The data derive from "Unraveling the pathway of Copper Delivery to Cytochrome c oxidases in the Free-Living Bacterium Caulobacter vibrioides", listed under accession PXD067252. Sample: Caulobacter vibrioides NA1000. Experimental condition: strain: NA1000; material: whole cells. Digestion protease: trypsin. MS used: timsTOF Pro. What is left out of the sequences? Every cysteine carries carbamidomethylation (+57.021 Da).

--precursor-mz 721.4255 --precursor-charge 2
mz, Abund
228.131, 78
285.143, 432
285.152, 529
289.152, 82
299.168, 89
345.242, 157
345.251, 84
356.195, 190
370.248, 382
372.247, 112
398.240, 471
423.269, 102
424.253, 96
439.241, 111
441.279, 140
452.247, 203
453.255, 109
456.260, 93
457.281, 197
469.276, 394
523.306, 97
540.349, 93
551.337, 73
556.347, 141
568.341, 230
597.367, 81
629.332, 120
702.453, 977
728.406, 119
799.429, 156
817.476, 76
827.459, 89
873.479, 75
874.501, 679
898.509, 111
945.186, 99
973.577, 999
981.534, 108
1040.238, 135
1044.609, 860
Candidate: GLNIAVGDPLFVVK (99%)
Molecular formula: C68H112N16O18
Calculated mass: 1440.8341 Da
Error: +1.7 ppm
Matched intensity: 66%
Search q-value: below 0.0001
From protein: tRNA-specific 2-thiouridylase MnmA (mnmA, P58074)
Residues: 257-270
Stretches of unproven order: G1-N3, P9-F11, V12-K14
Ion assignments: 345.251 -> y3, 702.453 -> y6, 817.476 -> y7, 874.501 -> y8, 973.577 -> y9, 1044.609 -> y10, 285.152 -> b3, 398.240 -> b4, 469.276 -> b5, 568.341 -> b6, 452.247 -> b5-NH3, 441.279 -> a5, 540.349 -> a6, 299.168 -> int(NIA), 457.281 -> int(PLFV), 556.347 -> int(PLFVV)